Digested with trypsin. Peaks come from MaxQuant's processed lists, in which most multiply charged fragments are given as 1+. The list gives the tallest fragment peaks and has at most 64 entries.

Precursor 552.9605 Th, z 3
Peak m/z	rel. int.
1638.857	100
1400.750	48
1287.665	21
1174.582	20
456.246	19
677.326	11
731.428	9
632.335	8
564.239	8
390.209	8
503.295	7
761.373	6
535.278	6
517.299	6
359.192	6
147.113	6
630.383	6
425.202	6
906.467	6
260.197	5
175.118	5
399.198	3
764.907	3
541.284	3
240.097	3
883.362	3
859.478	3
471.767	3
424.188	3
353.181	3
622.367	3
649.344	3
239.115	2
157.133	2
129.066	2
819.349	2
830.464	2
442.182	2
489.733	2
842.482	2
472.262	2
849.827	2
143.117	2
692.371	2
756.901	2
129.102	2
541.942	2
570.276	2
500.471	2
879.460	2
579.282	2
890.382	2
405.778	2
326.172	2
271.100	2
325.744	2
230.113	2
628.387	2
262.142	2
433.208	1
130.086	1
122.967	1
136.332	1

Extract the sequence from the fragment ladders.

Precursor m/z 552.9605, charge 3+, neutral mass 1655.860 Da.

Reading the y ions from the C-terminus, with water plus a proton (19.018) as the start:
y1 175.118: +156.100 = R
y3 390.209: +215.091 = a gap (could be N + T, or Q + S, in either order)
y4 503.295: +113.086 = L/I
y5 632.335: +129.040 = E
y6 761.373: +129.038 = E
y ion 1174.582: +413.209 = a gap, left open
y ion 1287.665: +113.083 = L/I
y ion 1400.750: +113.085 = L/I
Whole peptide (MH+) minus the last y ion: 256.12 = a gap consistent with Q + Q

Reading, N- to C-terminus: <256.12>LL<413.209>EEL<215.091>R (unresolved stretches are given as masses). L is written for L/I.

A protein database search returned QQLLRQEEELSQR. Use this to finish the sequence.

256.12 = QQ (calculated 256.117)
413.209 = RQE (calculated 413.202)
215.091 = SQ (calculated 215.091)
Its calculated mass is 1655.859 Da, and the precursor gives 1655.860.

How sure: almost certain, 99%
Ions assigned: 175.118 y1 | 390.209 y3 | 503.295 y4 | 632.335 y5 | 761.373 y6 | 1174.582 y9 | 1287.665 y10 | 1400.750 y11 | 764.907 y12++ | 579.282 y9-NH3++ | 692.371 y11-NH3++ | 239.115 b2-H2O | 240.097 b2-NH3 | 353.181 b3-NH3 | 622.367 b5-NH3 | 879.460 b7-NH3